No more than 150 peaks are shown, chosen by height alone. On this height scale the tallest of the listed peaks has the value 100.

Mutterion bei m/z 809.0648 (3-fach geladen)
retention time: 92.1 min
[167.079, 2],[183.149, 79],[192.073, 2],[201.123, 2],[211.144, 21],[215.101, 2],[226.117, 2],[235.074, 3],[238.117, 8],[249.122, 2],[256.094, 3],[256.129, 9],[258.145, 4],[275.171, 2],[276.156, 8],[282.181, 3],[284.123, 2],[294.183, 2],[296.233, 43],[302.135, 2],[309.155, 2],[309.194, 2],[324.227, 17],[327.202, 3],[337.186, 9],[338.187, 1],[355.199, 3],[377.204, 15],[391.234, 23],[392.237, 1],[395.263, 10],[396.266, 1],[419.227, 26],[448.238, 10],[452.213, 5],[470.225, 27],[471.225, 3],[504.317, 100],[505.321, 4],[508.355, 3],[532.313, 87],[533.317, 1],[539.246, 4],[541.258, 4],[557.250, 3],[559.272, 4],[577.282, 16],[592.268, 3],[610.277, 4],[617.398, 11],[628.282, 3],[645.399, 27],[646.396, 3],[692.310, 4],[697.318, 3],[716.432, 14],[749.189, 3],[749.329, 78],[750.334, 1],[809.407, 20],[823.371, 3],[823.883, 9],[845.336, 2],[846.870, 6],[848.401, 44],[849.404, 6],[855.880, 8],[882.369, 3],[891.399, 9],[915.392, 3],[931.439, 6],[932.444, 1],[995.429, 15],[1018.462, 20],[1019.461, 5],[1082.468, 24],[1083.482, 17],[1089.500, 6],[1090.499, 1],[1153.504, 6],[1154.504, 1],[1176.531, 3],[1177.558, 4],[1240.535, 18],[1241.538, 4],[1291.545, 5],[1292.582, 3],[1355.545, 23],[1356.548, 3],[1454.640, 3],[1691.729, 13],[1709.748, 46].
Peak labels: 276.16 -> y2 +EK | 377.20 -> y3 +T | 448.24 -> y4 +A | 577.28 -> y5 +E | 692.31 -> y6 +D | 749.33 -> y7 +G | 848.40 -> y8 +V | 995.43 -> y9 +M(+15.99) | 1082.47 -> y10 +S | 1153.50 -> y11 +A | 1240.54 -> y12 +S | 1355.55 -> y13 +D | 1454.64 -> y14 +V | 1709.75 -> y17 +PGT | 419.23 -> b4 | 532.31 -> b5 +I | 645.40 -> b6 +I | 716.43 -> b7 +A | 258.15 -> y2-18 | 559.27 -> y5-18 | 931.44 -> y9-64 | 1018.46 -> y10-64 | 1089.50 -> y11-64 | 1176.53 -> y12-64 | 1691.73 -> y17-18 | 846.87 -> y17-17(2+) | 294.18 -> a3 | 391.23 -> a4 | 504.32 -> a5 | 617.40 -> a6 | 183.15 -> internal-PL-28 | 201.12 -> internal-TV | 211.14 -> internal-PL | 215.10 -> internal-VD | 226.12 -> internal-APG | 235.07 -> internal-SM(+15.99) | 238.12 -> internal-PGT-18 | 256.13 -> internal-PGT | 282.18 -> internal-IAP | 284.12 -> internal-VDS-18 | 302.14 -> internal-VDS | 324.23 -> internal-LPI | 355.20 -> internal-PGTV | 395.26 -> internal-PIIA | 470.23 -> internal-PGTVD | 392.24 -> a4 iso1 | 396.27 -> internal-PIIA iso1 | 471.23 -> internal-PGTVD iso1 | 505.32 -> a5 iso1 | 533.32 -> b5 iso1 | 750.33 -> y7 iso1 | 849.40 -> y8 iso1 | 932.44 -> y9-64 iso1 | 1019.46 -> y10-64 iso1 | 1090.50 -> y11-64 iso1 | 1154.50 -> y11 iso1 | 1241.54 -> y12 iso1 | 1356.55 -> y13 iso1
Shortlist:
1) (-17.03)-QPLPIIAPGTVDSASM(+15.99)VGDEATEK (confident)
Modified residues: cyclisation to pyroglutamate on the N-terminus and oxidation on M16 | Formula: C104H169N25O39S | Calculated monoisotopic mass: 2424.1730 Da | Precursor error: -0.2 ppm | Matched intensity: 82% | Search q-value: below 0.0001 | Protein: Uncharacterized protein (SMACR_07351, A0A8S8ZNR5) | Protein's organism: Sordaria macrospora | Observed mass: 2424.173 Da

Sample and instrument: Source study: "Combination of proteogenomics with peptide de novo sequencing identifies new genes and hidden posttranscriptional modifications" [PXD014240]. The specimen is from Sordaria macrospora. Recorded for this sample: strain: R19027 (wild type); genotype: wild type; genome: PRJNA391581; material: mycelium; time: 7 days; medium: BMM liquid medium; method: trypsin digestion, pH 8. The sample was digested using trypsin.